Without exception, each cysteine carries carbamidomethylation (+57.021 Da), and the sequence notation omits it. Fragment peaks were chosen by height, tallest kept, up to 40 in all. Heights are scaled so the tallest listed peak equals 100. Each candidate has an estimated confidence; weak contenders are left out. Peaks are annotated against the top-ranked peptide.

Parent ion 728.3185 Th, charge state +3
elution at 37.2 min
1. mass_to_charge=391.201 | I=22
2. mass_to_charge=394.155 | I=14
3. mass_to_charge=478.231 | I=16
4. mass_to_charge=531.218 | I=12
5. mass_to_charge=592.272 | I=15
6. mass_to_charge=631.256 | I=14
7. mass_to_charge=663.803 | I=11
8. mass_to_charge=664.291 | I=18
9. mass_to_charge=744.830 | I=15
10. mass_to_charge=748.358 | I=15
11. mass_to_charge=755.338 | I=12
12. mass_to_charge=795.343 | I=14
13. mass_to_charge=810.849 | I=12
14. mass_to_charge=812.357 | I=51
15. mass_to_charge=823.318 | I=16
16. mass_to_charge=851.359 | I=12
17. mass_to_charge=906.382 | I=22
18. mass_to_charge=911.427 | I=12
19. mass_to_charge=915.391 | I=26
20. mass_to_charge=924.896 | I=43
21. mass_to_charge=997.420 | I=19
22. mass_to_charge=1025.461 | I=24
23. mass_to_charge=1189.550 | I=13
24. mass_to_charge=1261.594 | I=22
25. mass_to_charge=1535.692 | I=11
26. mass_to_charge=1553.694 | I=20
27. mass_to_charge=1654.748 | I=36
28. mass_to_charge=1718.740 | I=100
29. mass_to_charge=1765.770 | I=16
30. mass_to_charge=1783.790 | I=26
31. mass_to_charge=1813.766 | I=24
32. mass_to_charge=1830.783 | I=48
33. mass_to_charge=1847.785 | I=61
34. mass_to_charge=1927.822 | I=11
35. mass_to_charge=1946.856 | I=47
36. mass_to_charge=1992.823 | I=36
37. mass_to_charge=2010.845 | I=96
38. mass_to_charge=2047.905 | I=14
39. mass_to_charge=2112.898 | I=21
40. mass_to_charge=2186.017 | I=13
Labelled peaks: 391.201 is y3, 478.231 is y4, 592.272 is y5, 755.338 is y6, 812.357 is y7, 911.427 is y8, 1025.461 is y9, 744.830 is y12 2+, 1718.740 is y14, 1847.785 is y15, 2010.845 is y16, 748.358 is y7-CH4SO, 1261.594 is y11-CH4SO, 1553.694 is y13-CH4SO, 1654.748 is y14-CH4SO, 851.359 is y14-NH3 2+, 1783.790 is y15-CH4SO, 915.391 is y15-H2O 2+, 1946.856 is y16-CH4SO, 1992.823 is y16-H2O, 997.420 is y16-NH3 2+, 2047.905 is y17-CH4SO, 531.218 is int TEYH
Match: ATYETEYHYNVGYNSPM(ox)K
ID confidence: secure, 99%
Mods: oxidation on M17
Explained intensity: 69%
Bond coverage: 11 of 17
Precursor neutral mass: 2181.934 Da

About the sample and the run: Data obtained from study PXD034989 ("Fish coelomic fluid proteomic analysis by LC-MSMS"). Enzyme used for proteolysis: trypsin. Mass spectrometer: timsTOF Pro.